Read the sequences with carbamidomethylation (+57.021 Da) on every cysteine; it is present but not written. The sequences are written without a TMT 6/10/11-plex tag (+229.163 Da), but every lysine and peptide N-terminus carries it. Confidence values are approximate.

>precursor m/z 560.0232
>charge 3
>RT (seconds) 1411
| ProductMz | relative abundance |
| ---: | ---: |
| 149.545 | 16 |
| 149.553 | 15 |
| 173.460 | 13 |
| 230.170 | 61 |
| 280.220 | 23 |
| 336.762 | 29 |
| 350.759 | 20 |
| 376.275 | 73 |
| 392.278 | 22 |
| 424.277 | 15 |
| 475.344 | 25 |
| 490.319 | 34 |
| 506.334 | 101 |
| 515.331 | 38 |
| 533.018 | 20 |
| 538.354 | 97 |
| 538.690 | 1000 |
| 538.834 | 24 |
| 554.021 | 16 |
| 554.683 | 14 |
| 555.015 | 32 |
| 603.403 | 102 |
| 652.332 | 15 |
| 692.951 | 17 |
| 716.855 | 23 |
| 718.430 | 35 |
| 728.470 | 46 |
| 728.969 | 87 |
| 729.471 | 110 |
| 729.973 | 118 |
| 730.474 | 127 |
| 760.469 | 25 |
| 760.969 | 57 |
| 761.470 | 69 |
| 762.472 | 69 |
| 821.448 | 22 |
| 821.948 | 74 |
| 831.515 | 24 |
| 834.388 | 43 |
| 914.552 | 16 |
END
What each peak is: [(376.28, "y1"), (490.32, "y2"), (603.40, "y3"), (718.43, "y4"), (831.52, "y5"), (350.76, "b2²⁺"), (424.28, "b3²⁺"), (914.55, "y6-CH4SO"), (538.69, "precursor-CH4SO³⁺"), (554.02, "precursor-H2O³⁺"), (230.17, "cleaved tag")]
Proposed sequence: KLM[Oxidation]LDLNK
Chance of being right: 0.90
Mods: oxidation on M3
Molecular formula: C67[13C]12H139N14[15N]3O19S
Monoisotopic mass: 1677.0467 Da
Explained intensity: 50%
Backbone bonds with an ion: 6 of 7
Protein's organism: Homo sapiens

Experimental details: Sample source (organism): Homo sapiens. Conditions of this sample: material: sperm from semen; clinical group: normal. Proteins were subjected to digestion with trypsin. Mass spectrometer Orbitrap Fusion, fragmentation HCD.